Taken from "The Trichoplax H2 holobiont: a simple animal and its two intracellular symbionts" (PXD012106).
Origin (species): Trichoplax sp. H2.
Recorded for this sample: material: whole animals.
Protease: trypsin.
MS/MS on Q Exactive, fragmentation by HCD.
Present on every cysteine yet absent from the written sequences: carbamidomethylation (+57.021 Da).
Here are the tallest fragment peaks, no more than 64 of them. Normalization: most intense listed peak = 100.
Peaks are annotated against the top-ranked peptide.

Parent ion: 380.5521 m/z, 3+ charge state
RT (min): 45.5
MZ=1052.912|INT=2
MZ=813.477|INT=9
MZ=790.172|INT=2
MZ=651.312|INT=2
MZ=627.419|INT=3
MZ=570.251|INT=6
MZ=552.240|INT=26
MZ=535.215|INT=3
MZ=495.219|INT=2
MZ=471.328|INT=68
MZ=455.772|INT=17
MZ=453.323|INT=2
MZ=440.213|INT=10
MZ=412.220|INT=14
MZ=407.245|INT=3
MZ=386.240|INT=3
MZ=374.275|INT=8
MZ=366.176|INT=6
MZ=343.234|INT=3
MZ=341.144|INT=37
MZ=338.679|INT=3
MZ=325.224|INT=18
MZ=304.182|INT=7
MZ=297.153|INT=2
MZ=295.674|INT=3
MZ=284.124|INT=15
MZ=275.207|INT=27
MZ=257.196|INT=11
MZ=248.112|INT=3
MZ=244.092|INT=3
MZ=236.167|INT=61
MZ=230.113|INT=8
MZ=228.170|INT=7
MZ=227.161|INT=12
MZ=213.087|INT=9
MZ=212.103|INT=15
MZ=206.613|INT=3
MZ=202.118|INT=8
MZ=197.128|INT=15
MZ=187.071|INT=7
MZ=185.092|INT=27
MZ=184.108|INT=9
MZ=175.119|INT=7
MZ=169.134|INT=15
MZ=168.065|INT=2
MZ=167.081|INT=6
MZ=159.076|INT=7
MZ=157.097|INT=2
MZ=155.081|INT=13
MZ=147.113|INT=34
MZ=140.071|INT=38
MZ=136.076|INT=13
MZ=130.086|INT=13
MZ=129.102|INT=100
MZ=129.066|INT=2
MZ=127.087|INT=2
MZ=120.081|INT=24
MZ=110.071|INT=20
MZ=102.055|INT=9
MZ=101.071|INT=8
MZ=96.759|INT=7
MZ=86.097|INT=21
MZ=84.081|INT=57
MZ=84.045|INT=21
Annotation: 147.113 y1 +K, 275.207 y2 +K, 374.275 y3 +V, 471.328 y4 +P, 236.167 y4^2+, 627.419 y6 +GV, 813.477 y8 +GE, 407.245 y8^2+, 455.772 y9^2+ +P, 304.182 y9^3+, 230.113 b2 +QT, 570.251 b6, 129.102 y1-H2O, 130.086 y1-NH3, 257.196 y2-H2O, 212.103 b2-H2O, 213.087 b2-NH3, 366.176 b4-H2O, 495.219 b5-H2O, 552.240 b6-H2O, 651.312 b7-H2O, 101.071 a1, 202.118 a2, 244.092 internal-GEG, 284.124 internal-PGE, 325.224 internal-PVK, 341.144 internal-PGEG, 440.213 internal-PGEGV, 84.045 E-H2O immonium, 84.081 K-NH3 immonium, 102.055 E immonium
Proposed sequence: QTPGEGVPVKK
Probability correct: 99%
Modified residues: none; Elemental formula: C50H86N14O16; Mass error: -0.1 ppm; Cleavages seen: 8 of 10; Protein match: Succinate--CoA ligase [GDP-forming] subunit beta, mitochondrial (TRIADDRAFT_55336, B3RUL6); Protein positions: 125-135; Observed mass: 1138.634 Da; Order taken from the database: Q1-T2, G4-E5